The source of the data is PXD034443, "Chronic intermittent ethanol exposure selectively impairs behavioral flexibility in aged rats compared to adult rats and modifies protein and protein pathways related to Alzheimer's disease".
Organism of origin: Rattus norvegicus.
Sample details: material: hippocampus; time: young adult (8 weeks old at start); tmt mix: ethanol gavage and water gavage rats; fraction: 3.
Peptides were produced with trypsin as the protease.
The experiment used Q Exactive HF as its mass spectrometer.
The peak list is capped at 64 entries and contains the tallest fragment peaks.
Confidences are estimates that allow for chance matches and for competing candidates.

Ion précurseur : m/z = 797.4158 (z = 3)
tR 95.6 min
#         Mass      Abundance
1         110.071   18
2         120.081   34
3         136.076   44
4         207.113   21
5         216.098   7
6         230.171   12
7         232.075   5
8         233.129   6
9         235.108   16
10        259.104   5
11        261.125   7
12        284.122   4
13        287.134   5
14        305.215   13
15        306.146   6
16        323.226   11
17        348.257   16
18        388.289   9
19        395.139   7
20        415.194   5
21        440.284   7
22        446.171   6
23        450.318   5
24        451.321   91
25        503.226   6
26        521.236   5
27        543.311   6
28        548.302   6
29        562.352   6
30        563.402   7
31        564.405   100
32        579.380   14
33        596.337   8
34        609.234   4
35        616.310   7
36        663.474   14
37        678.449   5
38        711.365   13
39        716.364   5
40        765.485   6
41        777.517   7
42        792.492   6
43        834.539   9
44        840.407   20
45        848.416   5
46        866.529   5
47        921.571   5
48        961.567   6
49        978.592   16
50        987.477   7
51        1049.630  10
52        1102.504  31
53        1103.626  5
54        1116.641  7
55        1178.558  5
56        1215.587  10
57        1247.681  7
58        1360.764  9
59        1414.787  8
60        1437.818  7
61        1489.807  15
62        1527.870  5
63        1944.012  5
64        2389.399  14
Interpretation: SFANTLVDVC[+57.0215]AYAGSGNVLK[+304.2071]
Estimated confidence: 0.99
Intensity explained: 58%; Backbone bonds with an ion: 13 of 19; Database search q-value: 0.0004; Measured neutral mass: 2389.226 Da; Residues the ladder does not order: S1-F2, N4-T5, L6-D8, V9-A11
Annotated peaks:
* 451.321 = y1
* 564.405 = y2
* 663.474 = y3
* 777.517 = y4
* 834.539 = y5
* 921.571 = y6
* 978.592 = y7
* 1049.630 = y8
* 235.108 = b2
* 306.146 = b3
* 521.236 = b5
* 848.416 = b8
* 1178.558 = b11
* 961.567 = y7-NH3
* 503.226 = b5-H2O
* 616.310 = b6-H2O
* 716.364 = b7-NH3
* 207.113 = a2
* 216.098 = internal NT
* 232.075 = internal C[+57.0215]A
* 259.104 = internal SGN
* 287.134 = internal ANT
* 395.139 = internal C[+57.0215]AY
* 446.171 = internal DVC[+57.0215]A
* 120.081 = F immonium
* 136.076 = Y immonium
* 305.215 = cleaved tag